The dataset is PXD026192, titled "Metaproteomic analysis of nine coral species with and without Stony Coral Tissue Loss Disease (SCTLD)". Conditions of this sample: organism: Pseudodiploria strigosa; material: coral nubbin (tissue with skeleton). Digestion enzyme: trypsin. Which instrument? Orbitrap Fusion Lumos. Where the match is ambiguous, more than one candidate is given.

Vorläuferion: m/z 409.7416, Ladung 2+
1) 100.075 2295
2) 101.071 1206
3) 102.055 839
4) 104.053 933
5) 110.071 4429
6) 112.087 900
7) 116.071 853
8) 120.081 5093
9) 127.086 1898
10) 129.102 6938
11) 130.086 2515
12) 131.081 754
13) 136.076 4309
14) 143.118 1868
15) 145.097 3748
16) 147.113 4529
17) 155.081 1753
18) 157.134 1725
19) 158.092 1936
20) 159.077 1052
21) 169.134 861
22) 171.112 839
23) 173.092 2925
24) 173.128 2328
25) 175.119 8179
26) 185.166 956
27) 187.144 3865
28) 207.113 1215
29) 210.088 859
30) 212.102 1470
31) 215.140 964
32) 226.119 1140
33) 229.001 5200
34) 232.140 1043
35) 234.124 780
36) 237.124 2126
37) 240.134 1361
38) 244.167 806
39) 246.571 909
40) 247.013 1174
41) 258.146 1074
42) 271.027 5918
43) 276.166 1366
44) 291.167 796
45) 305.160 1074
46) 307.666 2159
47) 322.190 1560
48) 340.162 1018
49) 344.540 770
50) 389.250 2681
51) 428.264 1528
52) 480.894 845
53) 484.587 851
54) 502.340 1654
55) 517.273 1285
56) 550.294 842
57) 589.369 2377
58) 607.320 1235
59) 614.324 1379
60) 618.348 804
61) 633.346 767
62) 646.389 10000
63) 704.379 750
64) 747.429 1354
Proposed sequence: ATGSLLTR, 99%
PTMs: none | Explained intensity: 32% | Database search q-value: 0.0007 | Neutral mass: 817.469 Da | Residues whose order the peaks leave open: none
Peak assignments:
1) 100.075 2295 n/a
2) 101.071 1206 n/a
3) 102.055 839 n/a
4) 104.053 933 n/a
5) 110.071 4429 n/a
6) 112.087 900 imm(R-NH3)
7) 116.071 853 n/a
8) 120.081 5093 n/a
9) 127.086 1898 n/a
10) 129.102 6938 n/a
11) 130.086 2515 n/a
12) 131.081 754 n/a
13) 136.076 4309 n/a
14) 143.118 1868 n/a
15) 145.097 3748 a2
16) 147.113 4529 n/a
17) 155.081 1753 b2-H2O
18) 157.134 1725 n/a
19) 158.092 1936 y1-NH3
20) 159.077 1052 n/a
21) 169.134 861 n/a
22) 171.112 839 n/a
23) 173.092 2925 b2
24) 173.128 2328 n/a
25) 175.119 8179 y1
26) 185.166 956 n/a
27) 187.144 3865 n/a
28) 207.113 1215 n/a
29) 210.088 859 n/a
30) 212.102 1470 b3-H2O
31) 215.140 964 n/a
32) 226.119 1140 n/a
33) 229.001 5200 n/a
34) 232.140 1043 n/a
35) 234.124 780 n/a
36) 237.124 2126 n/a
37) 240.134 1361 internal-GSL-H2O
38) 244.167 806 n/a
39) 246.571 909 n/a
40) 247.013 1174 n/a
41) 258.146 1074 internal-GSL
42) 271.027 5918 n/a
43) 276.166 1366 y2
44) 291.167 796 n/a
45) 305.160 1074 n/a
46) 307.666 2159 n/a
47) 322.190 1560 n/a
48) 340.162 1018 n/a
49) 344.540 770 n/a
50) 389.250 2681 y3
51) 428.264 1528 n/a
52) 480.894 845 n/a
53) 484.587 851 n/a
54) 502.340 1654 y4
55) 517.273 1285 n/a
56) 550.294 842 n/a
57) 589.369 2377 y5
58) 607.320 1235 n/a
59) 614.324 1379 n/a
60) 618.348 804 n/a
61) 633.346 767 n/a
62) 646.389 10000 y6
63) 704.379 750 n/a
64) 747.429 1354 y7